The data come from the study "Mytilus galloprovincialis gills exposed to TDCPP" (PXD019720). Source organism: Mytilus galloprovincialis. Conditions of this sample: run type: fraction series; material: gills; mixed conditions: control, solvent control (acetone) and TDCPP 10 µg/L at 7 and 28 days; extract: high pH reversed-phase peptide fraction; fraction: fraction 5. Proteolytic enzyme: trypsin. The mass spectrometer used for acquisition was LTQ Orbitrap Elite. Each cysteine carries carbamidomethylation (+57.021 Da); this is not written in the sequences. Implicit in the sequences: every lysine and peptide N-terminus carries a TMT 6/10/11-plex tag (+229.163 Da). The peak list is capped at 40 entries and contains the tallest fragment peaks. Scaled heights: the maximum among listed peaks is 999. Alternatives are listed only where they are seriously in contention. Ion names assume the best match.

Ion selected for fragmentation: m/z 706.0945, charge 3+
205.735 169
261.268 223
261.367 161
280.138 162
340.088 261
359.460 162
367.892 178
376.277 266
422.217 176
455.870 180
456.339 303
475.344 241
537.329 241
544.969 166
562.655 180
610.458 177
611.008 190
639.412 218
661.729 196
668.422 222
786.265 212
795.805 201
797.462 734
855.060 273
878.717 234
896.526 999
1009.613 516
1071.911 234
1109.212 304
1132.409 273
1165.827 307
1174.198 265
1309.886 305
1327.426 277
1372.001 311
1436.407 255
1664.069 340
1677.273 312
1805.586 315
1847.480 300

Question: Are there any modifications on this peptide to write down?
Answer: The answer is no.

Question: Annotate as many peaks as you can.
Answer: 376.277: y1+ +K, 475.344: y2+ +V, 456.339: b2+ +IL, 668.422: b4+ +PD, 797.462: b5+ +E, 896.526: b6+ +V, 1009.613: b7+ +L

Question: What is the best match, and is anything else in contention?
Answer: ILPDEVLIAEGVYVK [firm, 99%]

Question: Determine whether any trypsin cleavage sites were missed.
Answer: The peptide contains none.